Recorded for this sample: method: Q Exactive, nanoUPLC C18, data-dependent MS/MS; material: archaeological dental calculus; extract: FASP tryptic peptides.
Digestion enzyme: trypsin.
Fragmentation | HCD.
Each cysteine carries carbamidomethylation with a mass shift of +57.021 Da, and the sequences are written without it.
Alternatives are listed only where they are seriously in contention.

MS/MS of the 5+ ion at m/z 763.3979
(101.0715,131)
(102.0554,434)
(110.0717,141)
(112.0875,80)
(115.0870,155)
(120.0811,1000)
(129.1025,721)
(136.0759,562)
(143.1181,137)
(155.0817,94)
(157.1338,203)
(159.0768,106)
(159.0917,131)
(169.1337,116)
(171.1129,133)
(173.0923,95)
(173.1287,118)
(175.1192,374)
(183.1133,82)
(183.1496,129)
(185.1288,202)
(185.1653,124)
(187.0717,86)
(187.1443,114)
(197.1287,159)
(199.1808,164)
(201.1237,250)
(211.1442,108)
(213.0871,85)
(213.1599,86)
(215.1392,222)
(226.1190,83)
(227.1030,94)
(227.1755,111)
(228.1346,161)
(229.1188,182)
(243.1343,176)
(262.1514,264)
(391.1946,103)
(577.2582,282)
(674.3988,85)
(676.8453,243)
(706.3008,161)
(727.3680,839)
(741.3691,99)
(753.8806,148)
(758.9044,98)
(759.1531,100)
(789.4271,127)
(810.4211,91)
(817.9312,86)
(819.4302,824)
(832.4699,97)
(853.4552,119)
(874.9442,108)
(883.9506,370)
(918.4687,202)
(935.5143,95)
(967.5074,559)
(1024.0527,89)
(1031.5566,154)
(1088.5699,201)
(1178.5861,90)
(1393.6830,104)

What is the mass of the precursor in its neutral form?
By the relation M = (m/z − 1.00728) × 5, M is 3811.953 Da.

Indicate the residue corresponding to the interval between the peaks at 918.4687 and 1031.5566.
Taking the difference yields 113.0879, in agreement with leucine or isoleucine (L/I), residue mass 113.0841.

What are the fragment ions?
101.07 [immonium Q]; 102.06 [immonium E]; 112.09 [immonium R-NH3]; 136.08 [immonium Y]; 155.08 [internal AT-H2O]; 157.13 [internal LA-CO]; 159.08 [internal EG-CO]; 173.09 [internal AT]; 175.12 [y1]; 185.13 [internal LA]; 187.07 [internal EG]; 187.14 [internal TL-CO]; 197.13 [internal TL-H2O]; 199.18 [a2]; 201.12 [internal LD-CO]; 215.14 [internal TL]; 227.18 [b2]; 229.12 [internal LD]; 243.13 [internal EL]; 262.15 [y2]; 391.19 [y3]; 577.26 [y5]; 676.85 [y11^2+]; 706.30 [y6]; 727.37 [y12^2+]; 753.88 [y13-H2O^2+]; 789.43 [b6]; 810.42 [y14-H2O^2+]; 817.93 [b13^2+]; 819.43 [y14^2+]; 853.46 [b14^2+]; 874.94 [y15-H2O^2+]; 883.95 [y15^2+]; 918.47 [b7]; 967.51 [b16^2+]; 1024.05 [b17^2+]; 1031.56 [b8]; 1088.57 [b18^2+]; 1178.59 [b9]; 1393.68 [b11]

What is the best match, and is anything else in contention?
LLRDYQELM[Oxidation]NTKLALDLEIATYRTLLEGEESR
Probability correct: 99%

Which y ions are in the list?
y1, y2, y3, y5, y6, y11, y12, y14 and y15.

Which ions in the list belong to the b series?
b2, b6, b7, b8, b9, b11, b13, b14, b16, b17 and b18.

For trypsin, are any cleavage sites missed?
Yes, 3; the enzyme did not cut after R3, K12 and R23.